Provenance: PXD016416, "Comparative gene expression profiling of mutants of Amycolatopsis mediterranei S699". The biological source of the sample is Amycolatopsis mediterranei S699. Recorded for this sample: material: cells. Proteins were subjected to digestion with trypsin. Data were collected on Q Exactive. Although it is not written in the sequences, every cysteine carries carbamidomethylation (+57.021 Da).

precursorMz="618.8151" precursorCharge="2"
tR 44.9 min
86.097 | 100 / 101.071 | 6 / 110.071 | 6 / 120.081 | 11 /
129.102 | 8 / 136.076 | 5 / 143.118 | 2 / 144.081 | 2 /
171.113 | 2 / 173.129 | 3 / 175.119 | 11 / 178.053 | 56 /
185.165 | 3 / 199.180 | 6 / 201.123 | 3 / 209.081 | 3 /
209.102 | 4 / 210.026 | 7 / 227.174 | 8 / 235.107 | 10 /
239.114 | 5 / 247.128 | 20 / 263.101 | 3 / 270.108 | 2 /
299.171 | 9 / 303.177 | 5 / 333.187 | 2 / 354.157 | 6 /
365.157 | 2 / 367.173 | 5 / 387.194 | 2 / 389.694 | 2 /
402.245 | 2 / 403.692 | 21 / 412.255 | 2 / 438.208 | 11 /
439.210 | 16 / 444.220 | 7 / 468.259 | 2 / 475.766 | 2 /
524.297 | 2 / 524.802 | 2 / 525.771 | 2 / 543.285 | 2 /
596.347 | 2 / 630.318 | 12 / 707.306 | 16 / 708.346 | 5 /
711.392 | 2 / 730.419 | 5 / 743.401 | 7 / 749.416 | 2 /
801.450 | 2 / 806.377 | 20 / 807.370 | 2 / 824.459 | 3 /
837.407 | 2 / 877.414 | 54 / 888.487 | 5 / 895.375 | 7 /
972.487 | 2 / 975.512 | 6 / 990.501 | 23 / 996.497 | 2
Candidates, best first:
  THQAPGDVALLD (high, 99%)
Mods: none | Elemental formula: C53H85N15O19 | Calculated mass: 1235.6146 Da | Cleavages seen: 7 of 11 | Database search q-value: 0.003 | Taxon: Amycolatopsis mediterranei | Neutral mass: 1235.616 Da
Fragment assignments: 86.097: imm(L/I), 101.071: imm(Q), 110.071: imm(H), 143.118: internal VA-CO, 171.113: internal VA, 199.180: internal LL-CO, 227.174: internal LL, 239.114: b2, 247.128: y2, 270.108: internal PGD, 354.157: b7 2+, 367.173: b3, 403.692: b8 2+, 438.208: b4, 439.210: b9 2+, 543.285: b11-H2O 2+, 707.306: b7, 806.377: b8, 877.414: b9, 972.487: b10-H2O, 990.501: b10